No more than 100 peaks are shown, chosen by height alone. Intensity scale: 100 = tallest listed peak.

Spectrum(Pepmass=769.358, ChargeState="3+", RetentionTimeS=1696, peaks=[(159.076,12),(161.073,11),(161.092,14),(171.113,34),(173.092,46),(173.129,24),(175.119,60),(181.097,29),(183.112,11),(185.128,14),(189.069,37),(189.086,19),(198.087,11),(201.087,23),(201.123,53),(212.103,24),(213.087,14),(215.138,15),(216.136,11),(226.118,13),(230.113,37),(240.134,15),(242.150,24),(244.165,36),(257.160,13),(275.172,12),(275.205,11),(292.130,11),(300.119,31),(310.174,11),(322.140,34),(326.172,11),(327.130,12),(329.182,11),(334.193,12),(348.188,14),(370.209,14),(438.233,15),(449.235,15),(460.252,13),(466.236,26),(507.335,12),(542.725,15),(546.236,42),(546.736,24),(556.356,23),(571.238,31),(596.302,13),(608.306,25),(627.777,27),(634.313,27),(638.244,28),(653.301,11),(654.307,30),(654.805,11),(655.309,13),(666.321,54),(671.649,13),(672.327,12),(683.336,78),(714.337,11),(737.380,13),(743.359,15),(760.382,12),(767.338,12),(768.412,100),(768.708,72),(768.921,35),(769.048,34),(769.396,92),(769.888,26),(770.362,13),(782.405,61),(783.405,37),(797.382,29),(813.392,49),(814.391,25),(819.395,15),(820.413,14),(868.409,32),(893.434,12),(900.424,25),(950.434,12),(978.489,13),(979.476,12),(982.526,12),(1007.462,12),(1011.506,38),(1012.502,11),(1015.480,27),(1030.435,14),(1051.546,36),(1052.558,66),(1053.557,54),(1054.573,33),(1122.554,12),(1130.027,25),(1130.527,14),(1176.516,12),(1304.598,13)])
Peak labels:
* 161.073 = a1
* 189.069 = b1
* 257.160 = y2-H2O
* 275.172 = y2
* 438.233 = y3
* 546.236 = b4
* 596.302 = y5
* 683.336 = y6
* 782.405 = y7
* 783.405 = y7 M+1
* 893.434 = y8-NH3
* 1011.506 = y9
* 1012.502 = y9 M+1
Matches:
  (cam)-MDKNASTFEDVTQVSSAYQK	unlikely, 35%
Observed mass: 2305.052 Da

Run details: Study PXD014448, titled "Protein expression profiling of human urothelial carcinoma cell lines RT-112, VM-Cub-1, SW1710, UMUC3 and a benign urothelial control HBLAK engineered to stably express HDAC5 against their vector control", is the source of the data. The sample was sourced from Homo sapiens. The study examines how stable lentiviral overexpression of HDAC5 changes the proteome of four urothelial carcinoma cell lines (RT112, VM-Cub-1, SW1710, UM-UC-3), each compared with its vector-only control. A benign immortalized urothelial cell line (HBLAK) with vector only was included as a non-cancerous reference. Recorded for this sample: strain: VM-CUB-1; material: cultured cells; genotype: HDAC5 overexpression (lentiviral); health: urothelial carcinoma; medium: DMEM GlutaMAX with 10% fetal calf serum. Proteolysis: trypsin. Instrument: Q Exactive (fragmentation by HCD).